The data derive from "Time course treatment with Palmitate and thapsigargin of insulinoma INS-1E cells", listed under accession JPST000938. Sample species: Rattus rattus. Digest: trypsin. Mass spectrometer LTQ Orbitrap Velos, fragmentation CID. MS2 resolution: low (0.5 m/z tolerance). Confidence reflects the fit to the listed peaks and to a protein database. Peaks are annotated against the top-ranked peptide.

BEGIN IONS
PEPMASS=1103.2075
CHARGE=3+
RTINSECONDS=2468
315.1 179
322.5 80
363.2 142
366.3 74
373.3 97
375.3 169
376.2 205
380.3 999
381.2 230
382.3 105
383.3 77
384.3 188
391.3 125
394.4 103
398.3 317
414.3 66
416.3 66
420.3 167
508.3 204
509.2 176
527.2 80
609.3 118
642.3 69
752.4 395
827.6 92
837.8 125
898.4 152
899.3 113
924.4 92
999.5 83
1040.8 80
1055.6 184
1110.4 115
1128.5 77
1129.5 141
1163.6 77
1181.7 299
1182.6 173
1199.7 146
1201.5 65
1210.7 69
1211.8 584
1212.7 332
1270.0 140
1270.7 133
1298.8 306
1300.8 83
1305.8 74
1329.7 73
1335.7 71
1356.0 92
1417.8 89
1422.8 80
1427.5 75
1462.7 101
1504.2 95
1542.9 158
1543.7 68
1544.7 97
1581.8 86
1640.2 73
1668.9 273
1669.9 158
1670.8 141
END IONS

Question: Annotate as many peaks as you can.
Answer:
508.3	y2+ +GK[iTRAQ8plex]
1211.8	y8+
1298.8	y9+ +S
1542.9	y11+ +PF
1270.0	y21++
1356.0	y23++ +TA
527.2	b6+
827.6	b10+
414.3	b10++
999.5	b12+ +DG
1128.5	b13+ +E
1199.7	b14+ +A
1581.8	b17+ +PER
1668.9	b18+ +S
1417.8	y25-H2O++
752.4	b9-H2O+
1181.7	b14-H2O+
1182.6	b14-H2O+ iso1
1212.7	y8+ iso1
1669.9	b18+ iso1

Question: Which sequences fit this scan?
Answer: {"[Acetyl]-TGTPGAATAGDGEAPERSPPFSPNYDLTGK[iTRAQ8plex]": "99%"}